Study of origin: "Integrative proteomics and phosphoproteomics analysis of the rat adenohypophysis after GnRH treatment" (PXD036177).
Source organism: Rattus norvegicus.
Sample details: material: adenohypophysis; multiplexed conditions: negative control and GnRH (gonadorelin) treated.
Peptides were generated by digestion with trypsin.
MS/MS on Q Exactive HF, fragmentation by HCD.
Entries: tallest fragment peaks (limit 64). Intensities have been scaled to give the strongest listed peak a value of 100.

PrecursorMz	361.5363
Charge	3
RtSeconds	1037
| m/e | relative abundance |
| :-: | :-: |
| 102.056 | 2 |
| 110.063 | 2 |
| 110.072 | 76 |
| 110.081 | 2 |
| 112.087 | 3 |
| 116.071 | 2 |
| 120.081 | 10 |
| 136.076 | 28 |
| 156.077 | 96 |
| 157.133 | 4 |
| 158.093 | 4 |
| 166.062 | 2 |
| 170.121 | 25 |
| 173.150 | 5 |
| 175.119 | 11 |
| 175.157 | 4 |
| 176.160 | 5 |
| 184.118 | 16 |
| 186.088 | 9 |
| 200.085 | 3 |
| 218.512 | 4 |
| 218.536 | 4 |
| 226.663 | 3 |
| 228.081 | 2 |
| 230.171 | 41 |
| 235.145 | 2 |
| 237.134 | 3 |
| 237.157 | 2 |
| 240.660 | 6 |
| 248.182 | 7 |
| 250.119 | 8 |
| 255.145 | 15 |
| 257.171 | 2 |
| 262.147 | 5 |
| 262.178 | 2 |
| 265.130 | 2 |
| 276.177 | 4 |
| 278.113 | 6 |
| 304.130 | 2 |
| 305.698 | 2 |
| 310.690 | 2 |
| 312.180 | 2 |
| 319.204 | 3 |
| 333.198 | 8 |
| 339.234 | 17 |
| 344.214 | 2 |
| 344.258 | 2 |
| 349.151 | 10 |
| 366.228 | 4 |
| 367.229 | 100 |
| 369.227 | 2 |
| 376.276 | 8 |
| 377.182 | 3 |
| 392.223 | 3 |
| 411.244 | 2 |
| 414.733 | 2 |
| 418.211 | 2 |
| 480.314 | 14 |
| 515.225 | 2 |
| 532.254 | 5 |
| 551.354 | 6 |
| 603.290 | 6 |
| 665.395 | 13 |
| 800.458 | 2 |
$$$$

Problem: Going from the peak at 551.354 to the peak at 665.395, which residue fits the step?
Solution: Peak-to-peak difference 114.041; matches asparagine (N), residue mass 114.043.

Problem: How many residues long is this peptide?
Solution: It has 7 residues.

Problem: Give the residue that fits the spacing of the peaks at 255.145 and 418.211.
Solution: Difference 163.066, in line with tyrosine (Y) (residue mass 163.063).

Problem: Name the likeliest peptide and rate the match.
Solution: (+229.16)-HLANYVH [firm, 98%]

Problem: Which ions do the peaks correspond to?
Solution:
367.229  b1
156.077  y1
110.072  Imm-H
230.171  intact tag
136.076  Imm-Y
339.234  a1
184.118  b1^2+
255.145  y2
480.314  b2
665.395  b4
349.151  ANY internal
186.088  AN internal
250.119  NY-28 internal
333.198  b4^2+
551.354  b3
240.660  b2^2+
278.113  NY internal
603.290  y5
532.254  y4
276.177  b3^2+
158.093  AN-28 internal
237.134  y2-18
377.182  NYV internal
418.211  y3
515.225  y4-17
414.733  b5^2+

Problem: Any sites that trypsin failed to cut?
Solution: The peptide contains none.

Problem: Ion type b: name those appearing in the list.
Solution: b1, b2, b3, b4 and b5.

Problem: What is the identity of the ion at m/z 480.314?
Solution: It is b2 at m/z 480.314: the first 2 residues (HL), charge 1+.

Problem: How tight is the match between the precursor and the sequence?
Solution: We calculate m/z 361.5363, so the error is -0.1 ppm.